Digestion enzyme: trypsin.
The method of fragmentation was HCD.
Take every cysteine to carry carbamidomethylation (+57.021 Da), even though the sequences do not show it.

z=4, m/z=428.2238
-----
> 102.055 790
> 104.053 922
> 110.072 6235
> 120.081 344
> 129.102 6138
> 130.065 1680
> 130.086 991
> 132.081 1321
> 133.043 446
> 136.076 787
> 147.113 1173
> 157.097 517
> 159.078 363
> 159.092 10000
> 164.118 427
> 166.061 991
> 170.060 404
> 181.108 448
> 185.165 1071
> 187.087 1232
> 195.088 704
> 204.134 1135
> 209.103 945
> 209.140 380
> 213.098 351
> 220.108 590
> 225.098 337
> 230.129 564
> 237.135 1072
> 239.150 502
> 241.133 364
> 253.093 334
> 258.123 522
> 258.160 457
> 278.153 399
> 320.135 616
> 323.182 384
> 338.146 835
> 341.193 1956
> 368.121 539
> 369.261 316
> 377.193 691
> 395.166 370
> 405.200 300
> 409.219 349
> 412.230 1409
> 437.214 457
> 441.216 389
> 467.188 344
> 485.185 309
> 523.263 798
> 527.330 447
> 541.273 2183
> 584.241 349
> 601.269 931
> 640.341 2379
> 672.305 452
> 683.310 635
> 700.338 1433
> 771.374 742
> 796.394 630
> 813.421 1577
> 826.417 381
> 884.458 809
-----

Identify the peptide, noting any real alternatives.
IVRASNGDAWVEAHGK
Match probability: 0.99

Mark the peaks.
y1 147.113; y2 204.134; y3 341.193; y4 412.230; y5 541.273; y6 640.341; y7 826.417; b3 369.261; b5 527.330; b8 813.421; b9 884.458; y1-18 129.102; y1-17 130.086; y3-18 323.182; y5-18 523.263; y7-17(2+) 405.200; b8-17 796.394; a2 185.165; internal AS 159.078; internal AH-28 181.108; internal HG 195.088; internal AH 209.103; internal AW-28 230.129; internal AW 258.123; internal EAH-18 320.135; internal EAH 338.146; internal EAHG 395.166; internal VEAH 437.214; imm E 102.055; imm H 110.072; imm W 159.092

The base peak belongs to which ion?
You are looking at imm W at m/z 159.092, which corresponds to the immonium ion of tryptophan.

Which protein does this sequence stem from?
Stress-70 protein, mitochondrial (Hspa9, P38647), residues 144 to 159.